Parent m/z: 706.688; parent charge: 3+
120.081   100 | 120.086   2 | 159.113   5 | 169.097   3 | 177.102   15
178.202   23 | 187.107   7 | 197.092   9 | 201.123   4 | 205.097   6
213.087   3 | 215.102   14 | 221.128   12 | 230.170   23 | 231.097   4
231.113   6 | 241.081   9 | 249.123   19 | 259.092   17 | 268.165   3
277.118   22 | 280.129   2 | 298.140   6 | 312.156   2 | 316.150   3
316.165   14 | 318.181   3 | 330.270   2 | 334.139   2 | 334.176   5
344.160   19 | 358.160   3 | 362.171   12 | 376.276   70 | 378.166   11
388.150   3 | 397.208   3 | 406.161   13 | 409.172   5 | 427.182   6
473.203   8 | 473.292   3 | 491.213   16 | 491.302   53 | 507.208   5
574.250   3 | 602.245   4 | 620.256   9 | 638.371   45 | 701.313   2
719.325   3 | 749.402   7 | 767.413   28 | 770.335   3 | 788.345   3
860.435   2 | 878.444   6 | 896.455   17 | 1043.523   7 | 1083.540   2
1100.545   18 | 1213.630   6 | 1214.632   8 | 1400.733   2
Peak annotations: 376.276 y1 | 491.302 y2 | 638.371 y3 | 767.413 y4 | 896.455 y5 | 1043.523 y6 | 1100.545 y7 | 1213.630 y8 | 215.102 b2 | 362.171 b3 | 491.213 b4 | 620.256 b5 | 719.325 b6 | 473.292 y2-H2O | 749.402 y4-H2O | 878.444 y5-H2O | 197.092 b2-H2O | 344.160 b3-H2O | 473.203 b4-H2O | 602.245 b5-H2O | 701.313 b6-H2O | 788.345 b7-H2O | 187.107 a2 | 334.176 a3 | 177.102 int. GF-CO | 205.097 int. GF | 221.128 int. TF-CO | 231.097 int. EE-CO | 231.113 int. TF-H2O | 241.081 int. EE-H2O | 249.123 int. TF | 259.092 int. EE | 277.118 int. FE | 298.140 int. EVS-H2O | 316.150 int. EVS | 318.181 int. LGF | 334.139 int. GFE | 358.160 int. EEV | 378.166 int. TFE | 388.150 int. FEE-H2O | 406.161 int. FEE | 507.208 int. TFEE | 120.081 immonium F | 230.170 cleaved tag | 1214.632 y8 iso1
Potential peptides:
1. [+42.0106]-ATFEEVSVLGFEEFDK[+229.1629] - 0.99
Calculated monoisotopic mass: 2117.0408 Da

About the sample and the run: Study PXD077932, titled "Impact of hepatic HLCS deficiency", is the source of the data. Sample: Mus musculus. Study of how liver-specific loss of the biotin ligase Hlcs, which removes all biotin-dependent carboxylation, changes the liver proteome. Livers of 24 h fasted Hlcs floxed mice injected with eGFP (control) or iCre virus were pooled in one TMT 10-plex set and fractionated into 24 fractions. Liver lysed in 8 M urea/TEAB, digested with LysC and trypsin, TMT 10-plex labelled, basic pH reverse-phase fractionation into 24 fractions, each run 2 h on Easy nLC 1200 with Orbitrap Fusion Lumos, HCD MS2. Experimental condition: run type: fraction series; material: liver; genotype: Hlcs floxed; time: 24 h fasted; tmt mix: eGFP-injected control and iCre-injected Hlcs liver knockout; fraction: 17. Digestion enzyme: trypsin. Spectra from Orbitrap Fusion Lumos, fragmentation method HCD.